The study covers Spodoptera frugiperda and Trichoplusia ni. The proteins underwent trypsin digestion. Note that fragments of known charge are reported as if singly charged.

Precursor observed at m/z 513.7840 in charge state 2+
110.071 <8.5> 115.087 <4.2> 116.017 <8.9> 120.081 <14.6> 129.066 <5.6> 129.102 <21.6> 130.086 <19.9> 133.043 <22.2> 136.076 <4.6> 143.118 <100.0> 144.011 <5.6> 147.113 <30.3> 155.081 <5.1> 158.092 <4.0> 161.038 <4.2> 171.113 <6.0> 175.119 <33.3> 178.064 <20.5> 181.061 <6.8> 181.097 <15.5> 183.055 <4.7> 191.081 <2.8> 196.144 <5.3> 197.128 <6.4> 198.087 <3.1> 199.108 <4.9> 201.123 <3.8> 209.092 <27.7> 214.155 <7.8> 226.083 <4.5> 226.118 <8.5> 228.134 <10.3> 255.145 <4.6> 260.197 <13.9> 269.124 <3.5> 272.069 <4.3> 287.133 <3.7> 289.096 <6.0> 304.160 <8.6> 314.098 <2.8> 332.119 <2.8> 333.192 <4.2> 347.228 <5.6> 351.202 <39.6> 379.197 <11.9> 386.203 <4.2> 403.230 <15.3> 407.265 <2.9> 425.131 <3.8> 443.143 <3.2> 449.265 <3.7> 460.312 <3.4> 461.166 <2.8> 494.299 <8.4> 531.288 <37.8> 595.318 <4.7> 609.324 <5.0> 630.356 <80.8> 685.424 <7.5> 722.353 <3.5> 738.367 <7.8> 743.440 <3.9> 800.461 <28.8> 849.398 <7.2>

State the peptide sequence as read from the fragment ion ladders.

Precursor neutral mass is 1025.553 Da (m/z 513.7840, charge state 2+).

y series, reading in from the C-terminus, initial value water plus a proton (19.018):
y1 175.119: +156.101 = R
y2 304.160: +129.041 = E
y3 403.230: +99.070 = V
y4 531.288: +128.058 = Q
y5 630.356: +99.068 = V
y6 743.440: +113.084 = L/I
y7 800.461: +57.021 = G
Remaining mass between the last y ion and MH+: 226.10 = a gap consistent with E + P

From these steps alone: <gap 226.10>GLVQVER. I and L are not distinguished.

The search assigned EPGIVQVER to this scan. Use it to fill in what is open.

226.10: EP, 226.095 by calculation
Calculated mass 1025.551 Da; observed 1025.553 Da.

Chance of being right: 99%
Peak labels: 158.092 -> y1-17 | 175.119 -> y1 | 199.108 -> a2 | 209.092 -> b2-18 | 287.133 -> y2-17 | 304.160 -> y2 | 379.197 -> b4-18 | 386.203 -> y3-17 | 403.230 -> y3 | 449.265 -> y8^2+ | 531.288 -> y4 | 630.356 -> y5 | 743.440 -> y6 | 800.461 -> y7